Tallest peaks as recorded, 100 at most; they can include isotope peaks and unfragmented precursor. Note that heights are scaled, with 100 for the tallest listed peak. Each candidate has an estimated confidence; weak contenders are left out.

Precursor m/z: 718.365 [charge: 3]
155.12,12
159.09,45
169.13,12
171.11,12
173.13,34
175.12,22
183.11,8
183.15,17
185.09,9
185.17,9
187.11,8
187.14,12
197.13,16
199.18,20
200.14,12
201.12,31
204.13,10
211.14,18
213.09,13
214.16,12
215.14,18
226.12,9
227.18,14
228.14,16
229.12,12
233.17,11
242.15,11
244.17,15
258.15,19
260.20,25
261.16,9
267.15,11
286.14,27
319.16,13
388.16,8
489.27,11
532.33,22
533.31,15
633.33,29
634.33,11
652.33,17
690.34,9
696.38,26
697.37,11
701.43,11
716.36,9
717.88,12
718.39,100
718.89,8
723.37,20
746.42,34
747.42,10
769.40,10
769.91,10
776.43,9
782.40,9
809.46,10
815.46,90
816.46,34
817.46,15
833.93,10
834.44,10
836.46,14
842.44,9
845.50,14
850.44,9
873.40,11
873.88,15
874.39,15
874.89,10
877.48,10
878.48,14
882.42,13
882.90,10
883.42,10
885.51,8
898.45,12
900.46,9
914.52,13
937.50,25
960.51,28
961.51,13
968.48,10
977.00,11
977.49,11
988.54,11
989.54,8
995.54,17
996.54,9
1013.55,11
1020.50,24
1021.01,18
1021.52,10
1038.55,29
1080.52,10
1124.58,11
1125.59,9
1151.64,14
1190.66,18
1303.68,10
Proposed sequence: LSE[Methyl]E[Methyl]EGLDKEWLYSWIK, moderate / LSE[Methyl]EE[Methyl]GLDKEWLYSWIK, very weak / LSEE[Methyl]E[Methyl]GLDKEWLYSWIK, very weak
The doubt is over which residue is modified.
Observed mass: 2152.073 Da
Assignments (first sequence):
* 260.20 = y2 +IK
* 533.31 = y4 +SW
* 696.38 = y5 +Y
* 809.46 = y6 +L
* 995.54 = y7 +W
* 1124.58 = y8 +E
* 769.40 = y12^2
* 833.93 = y13^2 +E
* 977.00 = y15^2 +E[Methyl]E[Methyl]
* 1020.50 = y16^2 +S
* 201.12 = b2 +LS
* 489.27 = y7-18^2
* 968.48 = y15-17^2
* 183.11 = b2-18
* 173.13 = a2
* 286.14 = internal GLD
* 159.09 = imm W
* 769.91 = y12^2 iso1
* 834.44 = y13^2 iso1
* 977.49 = y15^2 iso1
* 996.54 = y7 iso1
* 1125.59 = y8 iso1

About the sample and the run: The sample analysed here came from Maribacter sp. MAR_2009_72. Peptides were generated by digestion with trypsin. Spectra were recorded on Q Exactive HF using HCD fragmentation.